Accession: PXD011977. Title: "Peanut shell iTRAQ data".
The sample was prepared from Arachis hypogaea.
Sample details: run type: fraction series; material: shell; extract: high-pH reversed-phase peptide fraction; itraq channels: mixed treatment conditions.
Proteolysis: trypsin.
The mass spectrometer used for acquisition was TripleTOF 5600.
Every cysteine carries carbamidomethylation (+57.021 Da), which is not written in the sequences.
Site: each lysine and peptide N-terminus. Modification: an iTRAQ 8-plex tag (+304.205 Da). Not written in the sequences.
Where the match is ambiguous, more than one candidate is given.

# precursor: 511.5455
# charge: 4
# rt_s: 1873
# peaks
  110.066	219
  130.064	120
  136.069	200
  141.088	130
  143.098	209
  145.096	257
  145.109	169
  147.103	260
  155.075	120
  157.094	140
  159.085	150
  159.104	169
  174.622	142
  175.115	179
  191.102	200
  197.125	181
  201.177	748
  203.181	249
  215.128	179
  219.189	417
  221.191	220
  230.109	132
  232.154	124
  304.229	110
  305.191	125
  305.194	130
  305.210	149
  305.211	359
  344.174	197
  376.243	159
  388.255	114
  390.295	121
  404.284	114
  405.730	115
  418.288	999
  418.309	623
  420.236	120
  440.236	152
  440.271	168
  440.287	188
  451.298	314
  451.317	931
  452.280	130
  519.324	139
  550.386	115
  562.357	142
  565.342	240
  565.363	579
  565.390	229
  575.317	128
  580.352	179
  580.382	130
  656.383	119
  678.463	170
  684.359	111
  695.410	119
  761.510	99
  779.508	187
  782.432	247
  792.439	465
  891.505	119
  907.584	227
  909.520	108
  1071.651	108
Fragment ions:
451.317	y1
580.352	y2
782.432	y4
440.236	y5^2
565.363	b2
678.463	b3
779.508	b4
562.357	y2-H2O
390.295	a1
305.211	whole tag
Peptide call: LFLTQLSGPSDEK
How sure: 99%
Modified residues: only the fixed ones
Calculated monoisotopic mass: 2042.1509 Da
Explained intensity: 22%
From protein: SMP-30/Gluconolactonase/LRE-like region domain-containing protein (Ahy_B09g096037, A0A444XHY4)
Location: 139-151
Neutral mass: 2042.153 Da
Order taken from the database: L1-F2, Q5-G8, S10-D11